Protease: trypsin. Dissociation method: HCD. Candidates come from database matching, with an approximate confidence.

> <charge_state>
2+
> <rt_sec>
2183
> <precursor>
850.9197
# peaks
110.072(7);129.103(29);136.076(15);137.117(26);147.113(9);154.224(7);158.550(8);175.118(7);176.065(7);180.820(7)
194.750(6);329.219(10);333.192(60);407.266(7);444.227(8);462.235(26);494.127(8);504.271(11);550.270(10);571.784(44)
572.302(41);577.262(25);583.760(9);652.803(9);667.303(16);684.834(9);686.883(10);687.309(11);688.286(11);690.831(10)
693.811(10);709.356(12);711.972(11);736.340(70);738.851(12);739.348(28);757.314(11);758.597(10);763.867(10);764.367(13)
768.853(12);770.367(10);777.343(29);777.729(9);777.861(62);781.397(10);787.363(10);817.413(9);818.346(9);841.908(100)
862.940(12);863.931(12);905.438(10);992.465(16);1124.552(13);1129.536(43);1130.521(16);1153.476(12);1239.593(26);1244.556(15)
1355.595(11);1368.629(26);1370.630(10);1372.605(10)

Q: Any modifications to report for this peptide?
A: Nope.

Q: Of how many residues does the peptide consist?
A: The peptide has 14 residues.

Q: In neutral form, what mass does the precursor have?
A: By the relation M = (m/z − 1.00728) × 2, M is 1699.825 Da.

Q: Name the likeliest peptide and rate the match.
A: TKVQDHSKAEDEWK
Est. probability: 99%
Also possible: none close

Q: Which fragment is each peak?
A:
- immonium H, 110.072
- y1-H2O, 129.103
- y1, 147.113
- b3, 329.219
- y2, 333.192
- y3-H2O, 444.227
- y3, 462.235
- b5, 572.302
- y4, 577.262
- b12^2+, 684.834
- y5-H2O, 688.286
- b6, 709.356
- y12^2+, 736.340
- b13-H2O^2+, 768.853
- y6, 777.343
- b13^2+, 777.861
- precursor-H2O^2+, 841.908
- y7, 905.438
- y8, 992.465
- b10, 1124.552
- y9, 1129.536
- b11, 1239.593
- y10, 1244.556
- y11-NH3, 1355.595
- b12, 1368.629
- y11, 1372.605

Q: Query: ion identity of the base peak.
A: m/z 841.908 corresponds to precursor-H2O^2+, i.e. the whole peptide after loss of water.

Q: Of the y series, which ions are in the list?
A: y1, y2, y3, y4, y6, y7, y8, y9, y10, y11 and y12.

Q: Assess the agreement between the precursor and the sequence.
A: +4.9 ppm, based on a calculated m/z of 850.9156.